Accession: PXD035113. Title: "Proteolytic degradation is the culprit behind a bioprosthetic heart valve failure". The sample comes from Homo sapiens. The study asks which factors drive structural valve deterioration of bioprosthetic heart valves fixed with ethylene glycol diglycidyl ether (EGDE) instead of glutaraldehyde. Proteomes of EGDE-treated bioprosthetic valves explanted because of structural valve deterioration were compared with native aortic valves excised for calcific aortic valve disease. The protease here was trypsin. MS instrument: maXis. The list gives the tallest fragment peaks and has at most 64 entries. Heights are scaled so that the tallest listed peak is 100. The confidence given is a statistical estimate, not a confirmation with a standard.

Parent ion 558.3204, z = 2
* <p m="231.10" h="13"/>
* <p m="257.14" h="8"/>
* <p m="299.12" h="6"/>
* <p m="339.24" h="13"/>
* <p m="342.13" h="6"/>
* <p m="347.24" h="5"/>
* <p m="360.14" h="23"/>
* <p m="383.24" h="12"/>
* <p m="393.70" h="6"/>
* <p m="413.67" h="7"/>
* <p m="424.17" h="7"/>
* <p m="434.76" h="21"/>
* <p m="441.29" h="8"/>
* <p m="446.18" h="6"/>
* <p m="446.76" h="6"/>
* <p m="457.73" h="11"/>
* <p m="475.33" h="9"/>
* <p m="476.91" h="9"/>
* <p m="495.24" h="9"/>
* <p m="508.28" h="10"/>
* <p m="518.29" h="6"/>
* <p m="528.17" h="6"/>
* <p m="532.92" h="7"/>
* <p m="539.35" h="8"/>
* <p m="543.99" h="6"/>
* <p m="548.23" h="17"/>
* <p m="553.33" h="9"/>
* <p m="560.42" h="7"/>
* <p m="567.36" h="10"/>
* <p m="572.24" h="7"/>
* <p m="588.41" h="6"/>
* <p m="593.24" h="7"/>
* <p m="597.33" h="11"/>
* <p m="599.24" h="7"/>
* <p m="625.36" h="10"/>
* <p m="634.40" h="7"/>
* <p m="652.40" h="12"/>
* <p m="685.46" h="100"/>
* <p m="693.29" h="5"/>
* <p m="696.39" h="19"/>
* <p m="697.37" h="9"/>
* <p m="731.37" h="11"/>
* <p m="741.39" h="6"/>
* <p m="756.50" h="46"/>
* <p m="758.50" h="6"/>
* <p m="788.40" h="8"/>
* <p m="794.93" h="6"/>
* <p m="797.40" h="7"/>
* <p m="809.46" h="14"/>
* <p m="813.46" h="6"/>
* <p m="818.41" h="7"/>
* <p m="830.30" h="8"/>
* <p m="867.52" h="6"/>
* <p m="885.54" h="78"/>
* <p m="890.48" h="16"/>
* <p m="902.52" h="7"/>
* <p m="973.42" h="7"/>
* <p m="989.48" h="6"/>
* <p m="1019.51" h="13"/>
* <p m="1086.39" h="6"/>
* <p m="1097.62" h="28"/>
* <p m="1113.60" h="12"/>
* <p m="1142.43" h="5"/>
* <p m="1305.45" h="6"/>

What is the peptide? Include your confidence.
TEEAPLKLSK
Estimated confidence: 99%

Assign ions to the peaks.
y6 685.46, y8 885.54, y7 756.50, b3 360.14, y8-NH3 2+ 434.76, PLK internal 339.24, b2 231.10, y4 475.33, y5 588.41, b3-H2O 342.13, y3 347.24

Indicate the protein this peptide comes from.
Alpha-1-antitrypsin (SERPINA1, P01009), residues 346 to 355.

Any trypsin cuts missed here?
The chain stayed uncut after K7, which makes 1.

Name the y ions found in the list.
y3, y4, y5, y6, y7 and y8.

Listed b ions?
b2 and b3.